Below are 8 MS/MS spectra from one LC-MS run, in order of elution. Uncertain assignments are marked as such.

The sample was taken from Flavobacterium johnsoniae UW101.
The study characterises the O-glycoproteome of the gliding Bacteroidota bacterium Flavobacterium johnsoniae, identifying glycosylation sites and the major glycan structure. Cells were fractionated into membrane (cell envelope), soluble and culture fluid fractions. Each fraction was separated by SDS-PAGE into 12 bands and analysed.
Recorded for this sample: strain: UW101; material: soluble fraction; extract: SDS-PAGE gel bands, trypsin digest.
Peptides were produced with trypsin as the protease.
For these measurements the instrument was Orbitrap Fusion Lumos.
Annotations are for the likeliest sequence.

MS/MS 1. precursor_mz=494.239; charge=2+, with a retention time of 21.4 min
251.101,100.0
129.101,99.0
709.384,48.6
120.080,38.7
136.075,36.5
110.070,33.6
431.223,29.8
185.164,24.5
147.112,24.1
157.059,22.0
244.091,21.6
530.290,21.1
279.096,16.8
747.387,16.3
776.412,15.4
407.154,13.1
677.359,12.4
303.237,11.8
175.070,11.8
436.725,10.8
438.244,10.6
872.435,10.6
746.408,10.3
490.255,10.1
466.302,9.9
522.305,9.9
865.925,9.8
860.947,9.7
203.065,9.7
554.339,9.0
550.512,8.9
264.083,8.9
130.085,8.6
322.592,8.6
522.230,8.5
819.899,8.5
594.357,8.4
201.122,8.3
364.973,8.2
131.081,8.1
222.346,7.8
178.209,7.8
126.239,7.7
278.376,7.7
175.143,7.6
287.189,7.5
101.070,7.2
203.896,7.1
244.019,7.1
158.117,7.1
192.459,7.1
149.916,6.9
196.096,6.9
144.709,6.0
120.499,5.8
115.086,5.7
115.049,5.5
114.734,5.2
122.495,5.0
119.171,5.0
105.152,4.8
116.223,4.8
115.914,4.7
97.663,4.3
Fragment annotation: y1 = 147.11; y2 = 303.24; y3 = 466.30; y4 = 594.36; y5 = 709.38; y6++ = 436.73; b2 = 279.10; y1-H2O = 129.10; y1-NH3 = 130.09; a2 = 251.10; int YDQ = 407.15; immonium Q = 101.07; immonium Y = 136.08
Match: DYDQYK(+28.03)K
Estimated confidence: fairly confident, 90%
Intensity explained: 42%; Neutral mass: 986.463 Da

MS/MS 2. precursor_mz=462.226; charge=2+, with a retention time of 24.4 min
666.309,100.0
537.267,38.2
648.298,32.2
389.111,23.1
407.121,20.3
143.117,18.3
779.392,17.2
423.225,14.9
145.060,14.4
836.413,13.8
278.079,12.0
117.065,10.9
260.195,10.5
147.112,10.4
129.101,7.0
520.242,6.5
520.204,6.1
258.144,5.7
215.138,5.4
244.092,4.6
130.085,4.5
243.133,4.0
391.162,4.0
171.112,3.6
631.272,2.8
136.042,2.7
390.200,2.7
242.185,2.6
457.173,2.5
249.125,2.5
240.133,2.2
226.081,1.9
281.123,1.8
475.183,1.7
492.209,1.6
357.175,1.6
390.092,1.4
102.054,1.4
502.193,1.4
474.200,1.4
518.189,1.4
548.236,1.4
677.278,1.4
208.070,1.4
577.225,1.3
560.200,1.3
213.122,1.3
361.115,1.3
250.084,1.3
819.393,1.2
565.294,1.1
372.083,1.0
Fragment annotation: y1 = 147.11; y2 = 260.20; y3 = 423.23; y4 = 537.27; y5 = 666.31; y6 = 779.39; y6++ = 390.20; y7 = 836.41; b2 = 145.06; b3 = 258.14; y1-H2O = 129.10; y1-NH3 = 130.09; y2-H2O = 242.19; y4-NH3 = 520.24; y5-H2O = 648.30; y7-NH3 = 819.39; b3-H2O = 240.13; a2 = 117.07; int GI-CO = 143.12; int GI = 171.11; int IE-CO = 215.14; int EN-H2O = 226.08; int IE = 243.13; int EN = 244.09; int NM(+31.99)-CO = 250.08; int NM(+31.99) = 278.08; int IEN = 357.18; int ENM(+31.99)-H2O = 389.11; int NM(+31.99)L = 391.16; int ENM(+31.99) = 407.12; int IENM(+31.99) = 520.20; immonium E = 102.05
Match: SGIENM(+31.99)LK
Estimated confidence: fairly confident, 90%
Intensity explained: 92%; Neutral mass: 922.437 Da

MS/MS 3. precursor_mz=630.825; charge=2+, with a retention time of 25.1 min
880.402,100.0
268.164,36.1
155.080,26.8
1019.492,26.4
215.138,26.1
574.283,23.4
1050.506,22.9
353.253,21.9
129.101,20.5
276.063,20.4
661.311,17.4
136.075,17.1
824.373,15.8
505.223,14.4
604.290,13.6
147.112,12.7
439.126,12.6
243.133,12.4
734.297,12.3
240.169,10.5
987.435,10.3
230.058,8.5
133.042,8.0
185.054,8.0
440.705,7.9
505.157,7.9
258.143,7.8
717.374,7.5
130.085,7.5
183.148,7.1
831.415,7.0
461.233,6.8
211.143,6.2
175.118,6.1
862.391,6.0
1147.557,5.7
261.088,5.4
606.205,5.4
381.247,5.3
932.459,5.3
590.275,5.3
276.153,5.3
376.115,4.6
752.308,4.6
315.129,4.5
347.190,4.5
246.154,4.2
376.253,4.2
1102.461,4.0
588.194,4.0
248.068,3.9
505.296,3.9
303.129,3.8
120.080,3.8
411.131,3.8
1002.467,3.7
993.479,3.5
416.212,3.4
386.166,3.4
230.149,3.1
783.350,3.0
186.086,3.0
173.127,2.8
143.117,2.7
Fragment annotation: y1 = 147.11; y3 = 376.25; y4 = 505.30; y6 = 783.35; y7 = 880.40; y7++ = 440.71; y8 = 993.48; y9 = 1050.51; y10 = 1147.56; y10++ = 574.28; b2 = 211.14; b3 = 268.16; b4 = 381.25; y1-H2O = 129.10; y1-NH3 = 130.09; y7-H2O = 862.39; a2 = 183.15; a3 = 240.17; a4 = 353.25; int PM(+31.99)D = 376.12; int PM(+31.99)DE = 505.16; int PM(+31.99)DET = 606.21; int PM(+31.99)DETK = 734.30
Match: LPGIPM(+31.99)DETKK
Estimated confidence: fairly confident, 90%
Intensity explained: 49%; Neutral mass: 1259.635 Da

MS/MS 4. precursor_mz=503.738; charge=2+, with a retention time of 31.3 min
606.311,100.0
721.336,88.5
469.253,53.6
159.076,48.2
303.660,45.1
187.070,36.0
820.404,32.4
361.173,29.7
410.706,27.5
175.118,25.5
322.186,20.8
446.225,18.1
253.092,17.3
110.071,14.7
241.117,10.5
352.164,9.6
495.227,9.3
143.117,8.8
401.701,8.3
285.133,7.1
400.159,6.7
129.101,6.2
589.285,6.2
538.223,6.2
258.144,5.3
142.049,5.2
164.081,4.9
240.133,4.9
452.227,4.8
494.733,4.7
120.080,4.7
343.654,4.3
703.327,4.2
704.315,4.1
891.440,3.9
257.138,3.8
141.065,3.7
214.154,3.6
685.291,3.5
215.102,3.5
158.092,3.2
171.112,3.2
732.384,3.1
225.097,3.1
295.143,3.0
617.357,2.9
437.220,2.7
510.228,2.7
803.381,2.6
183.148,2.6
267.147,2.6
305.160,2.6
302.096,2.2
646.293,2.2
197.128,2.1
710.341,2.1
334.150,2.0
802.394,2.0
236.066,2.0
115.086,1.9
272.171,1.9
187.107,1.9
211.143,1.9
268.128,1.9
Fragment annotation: y1 = 175.12; y2 = 322.19; y3 = 469.25; y4 = 606.31; y4++ = 303.66; y5 = 721.34; y5++ = 361.17; y6 = 820.40; y6++ = 410.71; y7 = 891.44; y7++ = 446.23; b2 = 187.07; b5 = 538.22; b6 = 685.29; y1-NH3 = 158.09; y2-NH3 = 305.16; y3-NH3 = 452.23; y4-NH3 = 589.29; y4-NH3++ = 295.14; y5-H2O = 703.33; y5-NH3 = 704.32; y5-H2O++ = 352.16; y6-H2O = 802.39; y6-NH3 = 803.38; y6-H2O++ = 401.70; y7-H2O++ = 437.22; b3-H2O = 268.13; a2 = 159.08; a3 = 258.14; a5 = 510.23; precursor-H2O++ = 494.73; precursor-NH3++ = 495.23; int AV-CO = 143.12; int AV = 171.11; int VD-CO = 187.11; int VD = 215.10; int DH-CO = 225.10; int DH = 253.09; int HF-CO = 257.14; int HF = 285.13; int DHF = 400.16; immonium H = 110.07; immonium F = 120.08
Match: N(+0.98)AVDHFFR
Estimated confidence: confident, 99%
Intensity explained: 90%; Neutral mass: 1005.461 Da

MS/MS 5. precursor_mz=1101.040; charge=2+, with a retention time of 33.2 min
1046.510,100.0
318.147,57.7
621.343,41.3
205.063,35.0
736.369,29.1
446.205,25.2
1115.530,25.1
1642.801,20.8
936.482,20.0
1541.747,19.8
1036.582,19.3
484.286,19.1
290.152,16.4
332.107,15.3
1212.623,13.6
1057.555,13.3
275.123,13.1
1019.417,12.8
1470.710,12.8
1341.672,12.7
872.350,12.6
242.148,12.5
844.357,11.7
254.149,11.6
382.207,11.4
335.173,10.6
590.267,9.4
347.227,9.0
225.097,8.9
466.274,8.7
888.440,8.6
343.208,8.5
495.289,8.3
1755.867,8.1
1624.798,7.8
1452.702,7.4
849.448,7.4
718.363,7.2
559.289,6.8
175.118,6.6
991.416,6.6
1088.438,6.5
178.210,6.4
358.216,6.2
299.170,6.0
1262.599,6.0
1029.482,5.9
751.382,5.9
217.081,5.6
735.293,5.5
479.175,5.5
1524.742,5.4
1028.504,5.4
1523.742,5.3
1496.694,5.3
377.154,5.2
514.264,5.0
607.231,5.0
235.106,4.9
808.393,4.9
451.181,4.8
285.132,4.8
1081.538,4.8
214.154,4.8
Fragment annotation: y3 = 347.23; y4 = 484.29; y5 = 621.34; y6 = 736.37; y7 = 849.45; y8 = 936.48; y10 = 1212.62; y11 = 1341.67; y12 = 1470.71; y13 = 1541.75; y14 = 1642.80; y15 = 1755.87; b2 = 205.06; b3 = 318.15; b4 = 446.21; b5 = 559.29; y4-H2O = 466.27; y6-H2O = 718.36; y9-H2O = 1081.54; y12-H2O = 1452.70; y13-H2O = 1523.74; y13-NH3 = 1524.74; y14-H2O = 1624.80; b3-CH4SO = 254.15; b4-CH4SO = 382.21; b5-CH4SO = 495.29; a3 = 290.15; int LQ-CO = 214.15; int HS = 225.10; int LQ = 242.15; int HH = 275.12; int GLQ = 299.17
Match: M(+15.99)GLQLTAEEIYSIN(+0.98)HHSLK
Estimated confidence: confident, 99%
Intensity explained: 57%; Neutral mass: 2200.065 Da

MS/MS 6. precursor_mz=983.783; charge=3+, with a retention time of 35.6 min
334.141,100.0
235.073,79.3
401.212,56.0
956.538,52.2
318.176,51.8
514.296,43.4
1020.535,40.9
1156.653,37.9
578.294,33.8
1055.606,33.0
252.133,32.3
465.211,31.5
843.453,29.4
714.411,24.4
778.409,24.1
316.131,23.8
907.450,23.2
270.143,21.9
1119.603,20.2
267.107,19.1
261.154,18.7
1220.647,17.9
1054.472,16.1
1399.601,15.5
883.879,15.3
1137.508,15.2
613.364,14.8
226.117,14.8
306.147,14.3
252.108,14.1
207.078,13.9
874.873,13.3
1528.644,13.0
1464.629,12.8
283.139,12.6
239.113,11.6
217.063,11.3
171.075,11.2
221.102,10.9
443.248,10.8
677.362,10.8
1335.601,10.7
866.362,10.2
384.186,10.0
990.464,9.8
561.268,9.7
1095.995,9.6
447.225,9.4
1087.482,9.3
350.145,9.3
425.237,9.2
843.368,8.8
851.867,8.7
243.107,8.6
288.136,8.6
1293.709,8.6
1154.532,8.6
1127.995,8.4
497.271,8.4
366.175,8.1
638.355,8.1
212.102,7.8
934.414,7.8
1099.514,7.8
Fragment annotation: y2 = 261.15; y3 = 318.18; y4 = 465.21; y5 = 578.29; y6 = 677.36; y7 = 778.41; y8 = 907.45; y9 = 1020.54; y10 = 1119.60; y11 = 1220.65; y4-CH4SO = 401.21; y5-CH4SO = 514.30; y5-NH3 = 561.27; y6-CH4SO = 613.36; y7-CH4SO = 714.41; y8-CH4SO = 843.45; y9-CH4SO = 956.54; y10-CH4SO = 1055.61; y11-CH4SO = 1156.65; y12-CH4SO = 1293.71; b19-H2O++ = 1128.00; int TVLE = 443.25
Match: MSVLNQNHNM(+31.99)FDEHTVLETVLM(+15.99)GNK
Estimated confidence: doubtful, 20%
Competing matches: M(+31.99)SVLNQNHNMFDEHTVLETVLM(+15.99)GNK [doubtful, 15%]; other [leaning, 65%]
The fragments leave the site open.
Neutral mass: 2948.327 Da

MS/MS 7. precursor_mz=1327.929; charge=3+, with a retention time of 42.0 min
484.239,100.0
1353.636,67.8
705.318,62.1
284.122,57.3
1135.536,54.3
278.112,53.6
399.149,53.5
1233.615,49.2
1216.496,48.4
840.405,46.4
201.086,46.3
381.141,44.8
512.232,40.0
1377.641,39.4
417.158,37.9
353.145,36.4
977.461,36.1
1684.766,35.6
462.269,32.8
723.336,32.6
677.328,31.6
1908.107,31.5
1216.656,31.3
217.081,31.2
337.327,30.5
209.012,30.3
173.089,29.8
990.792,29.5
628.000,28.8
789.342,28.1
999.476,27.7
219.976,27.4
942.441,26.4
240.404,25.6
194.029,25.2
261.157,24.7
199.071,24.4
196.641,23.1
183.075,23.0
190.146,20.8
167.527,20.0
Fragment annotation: y4 = 484.24; y7 = 840.41; y8 = 977.46; y10 = 1135.54; y12 = 1353.64; y12++ = 677.33; b2 = 201.09; b4 = 417.16; b2-H2O = 183.08; b3-H2O = 284.12; b4-H2O = 399.15; b5-H2O = 512.23; b7-H2O = 789.34; a2 = 173.09; int TD-H2O = 199.07; int TD = 217.08; int IF = 261.16; int NY = 278.11
Match: EATDINYDAAVNYM(+15.99)LDHIETMSIFAGTHNELSSYK at M+2
Estimated confidence: doubtful, 30%
Competing matches: EATDINYDAAVNYMLDHIETM(+15.99)SIFAGTHNELSSYK at M+2 [doubtful, 20%]; EATDINYDAAVN(+0.98)YMLDHIETM(+15.99)SIFAGTHNELSSYK at M+1 [doubtful, 10%]; other [tentative, 40%]
Neutral mass: 3980.765 Da (M+2 peak)

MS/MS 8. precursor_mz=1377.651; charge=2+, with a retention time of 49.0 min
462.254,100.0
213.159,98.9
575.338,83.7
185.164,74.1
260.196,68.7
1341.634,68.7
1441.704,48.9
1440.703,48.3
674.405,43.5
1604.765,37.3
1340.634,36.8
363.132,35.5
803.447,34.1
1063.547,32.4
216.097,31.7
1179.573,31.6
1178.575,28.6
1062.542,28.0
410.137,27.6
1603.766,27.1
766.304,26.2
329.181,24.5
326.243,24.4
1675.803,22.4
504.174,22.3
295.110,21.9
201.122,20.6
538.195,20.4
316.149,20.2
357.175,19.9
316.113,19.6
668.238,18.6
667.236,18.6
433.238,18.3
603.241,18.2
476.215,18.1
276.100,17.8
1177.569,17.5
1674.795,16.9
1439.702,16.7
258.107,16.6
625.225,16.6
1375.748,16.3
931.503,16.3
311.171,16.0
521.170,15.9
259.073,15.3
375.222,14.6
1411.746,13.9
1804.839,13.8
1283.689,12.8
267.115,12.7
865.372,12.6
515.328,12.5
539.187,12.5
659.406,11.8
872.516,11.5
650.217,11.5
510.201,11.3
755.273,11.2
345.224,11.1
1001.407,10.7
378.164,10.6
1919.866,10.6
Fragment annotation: y2 = 260.20; y3 = 375.22; y4 = 462.25; y5 = 575.34; y6 = 674.41; y7 = 803.45; y8 = 931.50; y9 = 1062.54; y10 = 1177.57; y11 = 1340.63; y12 = 1439.70; b2 = 213.16; b3 = 326.24; a2 = 185.16; int ISQ-H2O = 311.17; int DEA = 316.11; int ISD = 316.15; int ISQ = 329.18; int QEV = 357.18; int SQM(+15.99) = 363.13; int VYD = 378.16; int M(+15.99)FD = 410.14; int ISQM(+15.99) = 476.22; int DMQE = 504.17; int SQM(+15.99)F = 510.20; int QM(+15.99)FD = 538.20; y9 isotope = 1063.55; y10 isotope = 1178.58; y10 2nd isotope = 1179.57; y11 isotope = 1341.63; y12 isotope = 1440.70; y12 2nd isotope = 1441.70
Match: VIISQM(+15.99)FDEAYVYDMQEVISDIK at M+2
Estimated confidence: confident, 99%
Intensity explained: 68%; Neutral mass: 2753.287 Da (M+2 peak)